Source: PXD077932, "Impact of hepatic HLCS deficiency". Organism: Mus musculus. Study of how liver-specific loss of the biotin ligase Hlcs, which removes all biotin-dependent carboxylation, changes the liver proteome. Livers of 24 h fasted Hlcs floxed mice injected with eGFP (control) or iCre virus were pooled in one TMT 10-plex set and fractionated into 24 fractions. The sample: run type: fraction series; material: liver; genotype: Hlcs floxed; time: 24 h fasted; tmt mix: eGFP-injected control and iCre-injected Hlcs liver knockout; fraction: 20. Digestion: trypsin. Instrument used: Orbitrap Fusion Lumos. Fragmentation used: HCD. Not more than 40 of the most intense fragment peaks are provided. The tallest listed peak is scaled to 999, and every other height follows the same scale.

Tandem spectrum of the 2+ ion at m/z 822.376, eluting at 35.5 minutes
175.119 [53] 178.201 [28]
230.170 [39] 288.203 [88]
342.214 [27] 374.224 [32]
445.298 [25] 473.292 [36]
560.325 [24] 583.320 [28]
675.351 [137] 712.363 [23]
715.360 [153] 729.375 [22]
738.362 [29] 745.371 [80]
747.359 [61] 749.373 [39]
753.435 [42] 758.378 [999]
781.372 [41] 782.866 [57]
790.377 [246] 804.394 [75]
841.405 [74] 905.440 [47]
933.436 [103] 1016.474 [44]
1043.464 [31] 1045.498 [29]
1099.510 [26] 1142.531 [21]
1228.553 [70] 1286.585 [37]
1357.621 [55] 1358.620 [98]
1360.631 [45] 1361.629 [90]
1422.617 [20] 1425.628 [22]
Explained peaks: 175.119 = y1; 288.203 = y2; 374.224 = b2; 473.292 = b3; 560.325 = b4; 675.351 = b5; 804.394 = b6; 933.436 = b7; 1016.474 = b8-CH4SO; 445.298 = a3; 905.440 = a7; 790.377 = prec-CH4SO 2+; 230.170 = tag ion
Leading candidate: (+229.16)-GSVSDEEM(+15.99)M(+15.99)ELR (0.99)
Modifications: a TMT 6/10/11-plex tag on the N-terminus, oxidation on M8 and oxidation on M9 | Backbone bonds with an ion: 8 of 11 | Protein match: Plastin-2 (Lcp1, Q61233) | Taxon: Mus musculus